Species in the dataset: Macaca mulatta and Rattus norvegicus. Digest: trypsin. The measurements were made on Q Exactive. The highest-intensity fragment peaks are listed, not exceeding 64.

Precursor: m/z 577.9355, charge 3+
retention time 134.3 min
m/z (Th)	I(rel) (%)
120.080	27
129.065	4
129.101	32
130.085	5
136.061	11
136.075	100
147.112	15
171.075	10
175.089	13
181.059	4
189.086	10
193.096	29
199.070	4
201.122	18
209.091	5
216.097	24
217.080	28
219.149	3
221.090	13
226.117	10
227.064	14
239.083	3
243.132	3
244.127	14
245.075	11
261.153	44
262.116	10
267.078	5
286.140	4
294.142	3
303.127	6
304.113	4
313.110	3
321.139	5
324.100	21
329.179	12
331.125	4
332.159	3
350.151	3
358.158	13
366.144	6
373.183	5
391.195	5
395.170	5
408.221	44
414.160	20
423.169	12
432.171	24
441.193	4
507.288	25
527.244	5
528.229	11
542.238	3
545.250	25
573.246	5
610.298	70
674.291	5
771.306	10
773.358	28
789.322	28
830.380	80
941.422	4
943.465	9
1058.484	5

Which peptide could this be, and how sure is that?
TDSQLEDLGYCVFNK
Estimated confidence: 99%

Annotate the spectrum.
  120.080 F immonium
  129.101 y1-H2O
  130.085 y1-NH3
  136.075 Y immonium
  147.112 y1
  189.086 a2
  193.096 internal-GY-CO
  199.070 b2-H2O
  216.097 internal-SQ
  217.080 b2
  221.090 internal-GY
  227.064 internal-ED-H2O
  239.083 internal-YC-CO
  243.132 internal-LE
  244.127 y2-NH3
  245.075 internal-ED
  261.153 y2
  262.116 internal-FN
  267.078 internal-YC
  286.140 internal-DLG
  304.113 b3
  313.110 internal-DSQ-H2O
  324.100 internal-GYC
  329.179 internal-SQL
  331.125 internal-DSQ
  350.151 internal-CVF
  358.158 internal-LED
  366.144 internal-YCV
  391.195 y3-NH3
  408.221 y3
  414.160 b4-H2O
  423.169 internal-GYCV
  432.171 b4
  507.288 y4
  527.244 b5-H2O
  528.229 b5-NH3
  545.250 b5
  610.298 y5
  674.291 b6
  771.306 b7-H2O
  773.358 y6
  789.322 b7
  830.380 y7
  941.422 b9-H2O
  943.465 y8
  1058.484 y9

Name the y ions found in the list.
y1, y2, y3, y4, y5, y6, y7, y8 and y9.

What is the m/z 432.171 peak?
The ion b4 accounts for m/z 432.171: the first 4 residues (TDSQ), charge 1+.

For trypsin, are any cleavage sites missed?
Zero missed sites.

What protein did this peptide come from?
Microtubule-associated protein (MAP2, F6Y384, Macaca mulatta), residues 860 to 874 (not unique: other genes encoding it, 1).